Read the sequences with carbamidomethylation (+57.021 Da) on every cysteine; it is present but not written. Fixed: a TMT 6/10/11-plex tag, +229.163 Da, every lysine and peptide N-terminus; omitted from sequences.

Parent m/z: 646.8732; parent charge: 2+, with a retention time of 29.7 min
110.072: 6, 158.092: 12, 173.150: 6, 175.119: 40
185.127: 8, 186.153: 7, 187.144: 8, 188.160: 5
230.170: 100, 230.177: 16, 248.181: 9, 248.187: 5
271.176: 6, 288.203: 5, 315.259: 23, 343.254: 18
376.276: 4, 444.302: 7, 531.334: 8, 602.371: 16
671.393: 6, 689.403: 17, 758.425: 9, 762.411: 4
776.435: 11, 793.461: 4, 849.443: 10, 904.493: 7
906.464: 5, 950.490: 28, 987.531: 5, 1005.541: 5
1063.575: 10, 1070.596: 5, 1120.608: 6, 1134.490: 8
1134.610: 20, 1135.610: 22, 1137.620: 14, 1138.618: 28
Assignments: 175.119 y1+ +R | 288.203 y2+ +L | 762.411 y7+ | 849.443 y8+ +S | 950.490 y9+ +T | 343.254 b1+ +I | 444.302 b2+ +T | 531.334 b3+ +S | 602.371 b4+ +A | 689.403 b5+ +S | 776.435 b6+ +S | 904.493 b7+ +Q | 1005.541 b8+ +T | 158.092 y1-NH3+ | 271.176 y2-NH3+ | 671.393 b5-H2O+ | 758.425 b6-H2O+ | 987.531 b8-H2O+ | 315.259 a1+ | 230.170 tag ion
Proposed sequence: ITSASSQTLR - 99%
Modifications: only the fixed ones
Elemental formula: C51[13C]4H98N15[15N]O19
Precursor error: +1.5 ppm
Share of listed intensity explained: 63%
Cleavages seen: 9 of 9
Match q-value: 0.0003
Protein: Mitochondrial tRNA methylthiotransferase CDK5RAP1 (CDK5RAP1, Q96SZ6)
Position in protein: 576-585
Species: Homo sapiens
Observed mass: 1291.732 Da

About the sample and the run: The analysed material came from Homo sapiens. Recorded for this sample: run type: fraction series; material: cells; fraction: 5. enzyme=trypsin. Instrument used: Q Exactive HF. Fragmentation used: HCD.